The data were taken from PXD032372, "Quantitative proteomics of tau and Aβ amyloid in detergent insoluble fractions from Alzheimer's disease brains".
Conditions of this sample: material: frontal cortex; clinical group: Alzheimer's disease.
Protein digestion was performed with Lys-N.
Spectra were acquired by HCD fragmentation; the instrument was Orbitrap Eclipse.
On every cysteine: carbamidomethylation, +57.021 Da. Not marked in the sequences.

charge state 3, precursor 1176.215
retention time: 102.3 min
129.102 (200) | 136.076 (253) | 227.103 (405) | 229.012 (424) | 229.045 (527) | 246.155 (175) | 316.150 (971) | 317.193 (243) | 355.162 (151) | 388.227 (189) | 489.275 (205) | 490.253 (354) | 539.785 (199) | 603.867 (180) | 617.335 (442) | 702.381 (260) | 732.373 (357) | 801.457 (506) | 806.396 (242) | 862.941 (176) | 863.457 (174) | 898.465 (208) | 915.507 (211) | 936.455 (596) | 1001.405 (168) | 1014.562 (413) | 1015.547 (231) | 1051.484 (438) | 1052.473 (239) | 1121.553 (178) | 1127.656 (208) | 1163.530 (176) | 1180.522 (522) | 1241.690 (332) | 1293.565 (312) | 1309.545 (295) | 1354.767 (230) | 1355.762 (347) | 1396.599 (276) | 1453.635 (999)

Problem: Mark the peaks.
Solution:
246.155: y2
317.193: y3
388.227: y4
489.275: y5
617.335: y7
702.381: b6
732.373: y8
801.457: b7
898.465: b8-NH3
915.507: b8
936.455: y10
1014.562: b9
1051.484: y11
1127.656: b10
1180.522: y12
1241.690: b11
1309.545: y13
1354.767: b12
1355.762: b12 isotope
1396.599: y14
1453.635: y15

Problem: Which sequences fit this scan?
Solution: {"KVTEMLVNVLNICSDDELGSEEDGFDGATAAAR": "high"}

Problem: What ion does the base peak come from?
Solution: m/z 1453.635 is y15: the last 15 residues (GSEEDGFDGATAAAR), charge 1+.